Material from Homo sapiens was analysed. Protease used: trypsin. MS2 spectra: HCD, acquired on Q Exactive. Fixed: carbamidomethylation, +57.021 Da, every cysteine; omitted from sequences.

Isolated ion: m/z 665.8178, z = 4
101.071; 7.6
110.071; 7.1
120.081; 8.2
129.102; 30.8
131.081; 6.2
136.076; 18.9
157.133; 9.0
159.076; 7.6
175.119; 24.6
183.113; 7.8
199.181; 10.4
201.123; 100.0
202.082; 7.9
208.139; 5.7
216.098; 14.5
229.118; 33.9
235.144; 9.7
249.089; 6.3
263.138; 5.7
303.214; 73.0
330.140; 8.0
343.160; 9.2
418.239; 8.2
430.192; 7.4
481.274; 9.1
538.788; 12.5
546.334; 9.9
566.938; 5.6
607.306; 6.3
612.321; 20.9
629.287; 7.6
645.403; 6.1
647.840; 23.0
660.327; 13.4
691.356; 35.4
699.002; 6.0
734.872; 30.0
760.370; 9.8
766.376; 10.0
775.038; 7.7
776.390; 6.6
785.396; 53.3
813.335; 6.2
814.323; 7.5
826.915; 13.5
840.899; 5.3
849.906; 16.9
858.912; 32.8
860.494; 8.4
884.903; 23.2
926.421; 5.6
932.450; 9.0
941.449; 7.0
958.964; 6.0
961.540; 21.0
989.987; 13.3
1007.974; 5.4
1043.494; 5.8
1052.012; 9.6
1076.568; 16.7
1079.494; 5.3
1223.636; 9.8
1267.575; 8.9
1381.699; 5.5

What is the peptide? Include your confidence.
#1 DLNSQADSLM[+15.9949]TSSAFDTSQVKDKR | near certain

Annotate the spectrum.
175.119 -> y1, 303.214 -> y2, 418.239 -> y3, 546.334 -> y4, 645.403 -> y5, 860.494 -> y7, 961.540 -> y8, 481.274 -> y8²⁺, 1076.568 -> y9, 538.788 -> y9²⁺, 1223.636 -> y10, 612.321 -> y10²⁺, 647.840 -> y11²⁺, 1381.699 -> y12, 691.356 -> y12²⁺, 734.872 -> y13²⁺, 785.396 -> y14²⁺, 858.912 -> y15²⁺, 958.964 -> y17²⁺, 1052.012 -> y19²⁺, 229.118 -> b2, 343.160 -> b3, 430.192 -> b4, 629.287 -> b6, 776.390 -> y14-H2O²⁺, 826.915 -> y15-CH4SO²⁺, 849.906 -> y15-H2O²⁺, 1007.974 -> y18-NH3²⁺, 1043.494 -> y19-NH3²⁺, 813.335 -> b8-H2O, 814.323 -> b8-NH3, 926.421 -> b9-H2O, 201.123 -> a2, 131.081 -> SA-CO internal, 159.076 -> SA internal, 202.082 -> NS internal, 216.098 -> SQ internal, 249.089 -> M[+15.9949]T internal, 330.140 -> NSQ internal, 101.071 -> immonium Q, 120.081 -> immonium F

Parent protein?
Spectrin alpha chain, non-erythrocytic 1 (SPTAN1, Q13813), residues 1716 to 1739.